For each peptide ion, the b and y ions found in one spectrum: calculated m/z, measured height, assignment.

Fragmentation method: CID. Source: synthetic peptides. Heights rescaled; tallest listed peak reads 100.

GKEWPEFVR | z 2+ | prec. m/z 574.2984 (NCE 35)
175.119 2 y1+
186.124 10 b2+
251.126 1 b4++
274.187 2 y2+
315.166 13 b3+
324.179 4 y5++
364.174 1 b6++
417.219 2 y6++
421.256 6 y3+
437.708 1 b7++
487.243 2 b8++
501.246 36 b4+
545.788 18 y8++
550.298 8 y4+
598.298 2 b5+
647.351 100 y5+
727.341 3 b6+
833.430 53 y6+
874.409 2 b7+
962.473 47 y7+
973.478 3 b8+
1090.568 1 y8+

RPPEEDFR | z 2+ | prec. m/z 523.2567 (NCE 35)
175.119 2 y1+
254.161 3 b2+
305.153 3 b5++
322.187 95 y2+
362.667 1 b6++
437.214 1 y3+
445.206 1 y7++
480.257 2 b4+
566.257 1 y4+
609.299 1 b5+
695.299 1 y5+
724.326 100 b6+
792.352 3 y6+
871.394 2 b7+
889.405 4 y7+

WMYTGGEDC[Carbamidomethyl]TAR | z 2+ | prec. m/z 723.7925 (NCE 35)
246.156 3 y2+
318.127 24 b2+
347.204 4 y3+
376.156 1 y6++
433.177 4 y8++
481.190 17 b3+
507.234 14 y4+
565.233 35 y10++
582.238 11 b4+
622.261 28 y5+
630.753 4 y11++
639.260 10 b5+
696.281 15 b6+
751.304 8 y6+
808.325 28 y7+
825.324 6 b7+
865.347 65 y8+
940.351 6 b8+
966.395 74 y9+
1100.381 1 b9+
1129.458 100 y10+
1201.429 3 b10+
1260.498 6 y11+
1272.466 5 b11+

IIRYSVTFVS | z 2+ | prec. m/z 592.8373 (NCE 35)
205.118 7 y2+
227.175 10 b2+
317.190 2 b5++
352.187 3 y3+
383.277 9 b3+
417.248 3 b7++
453.234 16 y4+
490.782 23 b8++
536.295 8 y9++
540.316 100 b9++
546.340 9 b4+
552.303 4 y5+
633.372 3 b5+
639.335 2 y6+
732.440 27 b6+
802.398 8 y7+
833.488 11 b7+
958.499 57 y8+
980.556 31 b8+
1071.583 4 y9+
1079.625 2 b9+

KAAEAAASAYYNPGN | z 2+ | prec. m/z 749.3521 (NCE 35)
271.176 1 b3+
287.135 37 y3+
307.169 1 b7++
386.203 1 b9++
400.219 2 b4+
401.178 11 y4+
467.735 1 b10++
471.256 3 b5+
542.293 8 b6+
549.267 1 b11++
564.241 8 y5+
606.288 2 b12++
613.330 20 b7+
654.815 3 b13++
683.325 13 b14++
700.362 12 b8+
727.305 17 y6+
771.400 27 b9+
798.342 7 y7+
885.374 12 y8+
934.463 23 b10+
956.411 6 y9+
1027.448 3 y10+
1097.526 33 b11+
1098.485 19 y11+
1211.569 100 b12+
1227.528 1 y12+
1298.565 1 y13+
1365.643 1 b14+
1369.602 1 y14+

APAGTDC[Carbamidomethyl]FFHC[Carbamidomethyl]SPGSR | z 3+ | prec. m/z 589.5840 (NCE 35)
169.097 1 b2+
175.119 2 y1+
240.134 2 b3+
252.132 1 y5++
262.151 1 y2+
297.156 1 b4+
319.172 1 y3+
332.148 1 y6++
398.203 2 b5+
400.677 5 y7++
416.225 3 y4+
474.211 3 y8++
503.257 7 y5+
513.230 4 b6+
552.732 7 b10++
627.761 14 y10++
632.747 6 b11++
663.288 8 y6+
673.261 2 b7+
676.263 4 b12++
685.274 10 y11++
735.798 8 y12++
753.300 4 b14++
764.309 44 y13++
796.816 3 b15++
799.827 100 y14++
800.347 100 y7+
820.329 3 b8+
848.354 8 y15++
947.415 1 y8+
967.398 2 b9+
1094.484 1 y9+
1104.457 1 b10+
1254.514 1 y10+
1264.487 1 b11+